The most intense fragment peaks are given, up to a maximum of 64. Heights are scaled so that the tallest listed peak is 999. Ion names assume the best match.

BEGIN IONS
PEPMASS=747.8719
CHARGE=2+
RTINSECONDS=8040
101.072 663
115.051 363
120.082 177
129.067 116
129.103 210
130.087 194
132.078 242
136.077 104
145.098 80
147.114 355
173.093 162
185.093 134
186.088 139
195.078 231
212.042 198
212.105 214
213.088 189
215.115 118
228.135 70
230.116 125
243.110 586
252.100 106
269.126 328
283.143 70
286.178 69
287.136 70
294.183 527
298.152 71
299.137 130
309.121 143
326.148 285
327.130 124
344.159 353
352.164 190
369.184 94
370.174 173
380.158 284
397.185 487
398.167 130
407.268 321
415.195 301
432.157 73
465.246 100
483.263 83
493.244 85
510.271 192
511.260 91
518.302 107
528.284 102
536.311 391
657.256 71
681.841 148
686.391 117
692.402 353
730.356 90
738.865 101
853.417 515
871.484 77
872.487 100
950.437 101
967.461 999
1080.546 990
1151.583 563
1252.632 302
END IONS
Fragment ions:
147.114: y1
294.183: y2
407.268: y3
536.311: y4
692.402: y6
967.461: y8
1080.546: y9
1151.583: y10
1252.632: y11
115.051: b2
243.110: b3
344.159: b4
415.195: b5
528.284: b6
129.103: y1-H2O
130.087: y1-NH3
518.302: y4-H2O
950.437: y8-NH3
681.841: y12-H2O 2+
326.148: b4-H2O
327.130: b4-NH3
397.185: b5-H2O
398.167: b5-NH3
510.271: b6-H2O
215.115: a3
738.865: precursor-H2O 2+
145.098: TA-CO internal
173.093: TA internal
186.088: GQ internal
212.105: QT-H2O internal
230.116: QT internal
269.126: GQT-H2O internal
286.178: TAL internal
287.136: GQT internal
432.157: N(+0.98)C(+57.02)GV internal
101.072: imm. Q
120.082: imm. F
Call: GGQTALN(+0.98)C(+57.02)GVELFK
Est. probability: 99%
Elemental formula: C64H103N17O22S; Theoretical neutral mass: 1493.7184 Da; From protein: Carbamoyl-phosphate synthase [ammonia], mitochondrial (CPS1, P31327); Organism: Homo sapiens; Order not shown by the fragments: N7-C8, G9-V10

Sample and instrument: Origin (species): Homo sapiens. Sample details: method: Q Exactive, LC-MS/MS. Fragment ions were generated by HCD.